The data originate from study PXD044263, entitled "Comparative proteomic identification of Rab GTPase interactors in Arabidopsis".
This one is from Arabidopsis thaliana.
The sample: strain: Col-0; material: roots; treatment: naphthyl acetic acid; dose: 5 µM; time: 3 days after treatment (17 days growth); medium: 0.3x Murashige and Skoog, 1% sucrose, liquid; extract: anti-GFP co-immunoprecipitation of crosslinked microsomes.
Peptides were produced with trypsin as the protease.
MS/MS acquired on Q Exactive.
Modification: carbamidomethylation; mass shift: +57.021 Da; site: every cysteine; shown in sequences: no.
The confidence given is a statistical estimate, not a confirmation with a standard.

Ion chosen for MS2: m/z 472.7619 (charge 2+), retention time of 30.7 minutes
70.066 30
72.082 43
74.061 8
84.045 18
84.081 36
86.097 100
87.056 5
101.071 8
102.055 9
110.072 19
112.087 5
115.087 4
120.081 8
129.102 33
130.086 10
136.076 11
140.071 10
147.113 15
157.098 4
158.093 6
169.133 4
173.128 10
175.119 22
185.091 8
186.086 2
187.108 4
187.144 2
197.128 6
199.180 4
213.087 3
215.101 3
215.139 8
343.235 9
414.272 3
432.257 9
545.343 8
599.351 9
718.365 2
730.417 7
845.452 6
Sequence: VDNALREK (99%)
PTMs: none | Molecular formula: C39H69N13O14 | Matched intensity: 64% | Cleavages seen: 5 of 7 | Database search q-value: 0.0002 | Neutral mass: 943.509 Da | Order taken from the database: N3-A4, R6-E7
Fragment ions:
V immonium	72.08
E-18 immonium	84.05
K-17 immonium	84.08
L/I immonium	86.10
N immonium	87.06
E immonium	102.06
R-17 immonium	112.09
y1-18	129.10
y1-17	130.09
y1	147.11
internal NA-28	158.09
internal NA	186.09
a2	187.11
b2	215.10
y3	432.26
y4	545.34
y5-17	599.35
y6	730.42
y7	845.45